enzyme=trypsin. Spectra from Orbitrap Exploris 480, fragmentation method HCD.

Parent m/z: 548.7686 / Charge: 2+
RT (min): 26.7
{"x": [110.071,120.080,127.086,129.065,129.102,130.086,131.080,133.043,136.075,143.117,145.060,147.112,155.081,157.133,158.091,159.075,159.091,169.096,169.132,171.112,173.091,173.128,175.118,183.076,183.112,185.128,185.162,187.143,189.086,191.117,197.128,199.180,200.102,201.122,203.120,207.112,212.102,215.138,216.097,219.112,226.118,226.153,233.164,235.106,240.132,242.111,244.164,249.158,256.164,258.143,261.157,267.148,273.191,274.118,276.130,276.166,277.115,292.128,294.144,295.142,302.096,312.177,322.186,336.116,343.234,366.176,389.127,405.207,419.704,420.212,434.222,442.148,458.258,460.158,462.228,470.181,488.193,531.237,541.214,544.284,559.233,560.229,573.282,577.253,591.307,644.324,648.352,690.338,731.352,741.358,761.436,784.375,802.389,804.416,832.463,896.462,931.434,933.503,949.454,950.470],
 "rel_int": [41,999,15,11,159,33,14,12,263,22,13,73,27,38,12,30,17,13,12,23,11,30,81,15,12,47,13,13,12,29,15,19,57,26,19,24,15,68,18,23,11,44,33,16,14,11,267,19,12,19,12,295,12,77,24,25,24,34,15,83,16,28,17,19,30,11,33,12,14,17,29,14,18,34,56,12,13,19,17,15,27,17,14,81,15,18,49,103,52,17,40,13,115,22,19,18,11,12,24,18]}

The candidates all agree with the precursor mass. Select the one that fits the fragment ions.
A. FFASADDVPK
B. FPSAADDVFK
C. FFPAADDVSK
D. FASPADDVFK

A, peptide FFASADDVPK. The b and y ion matches total 11 for A, 2 for B, 4 for C and 3 for D.

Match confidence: confident
Peak identities:
120.080,immonium F
129.102,y1-H2O
130.086,y1-NH3
131.080,internal-AS-CO
147.112,y1
159.075,internal-AS
169.132,internal-VP-CO
191.117,internal-FA-CO
197.128,internal-VP
219.112,internal-FA
226.153,y2-H2O
244.164,y2
267.148,a2
295.142,b2
302.096,internal-ADD
343.234,y3
366.176,b3
389.127,internal-SADD
458.258,y4
573.282,y5
644.324,y6
731.352,y7
784.375,y8-H2O
802.389,y8
949.454,y9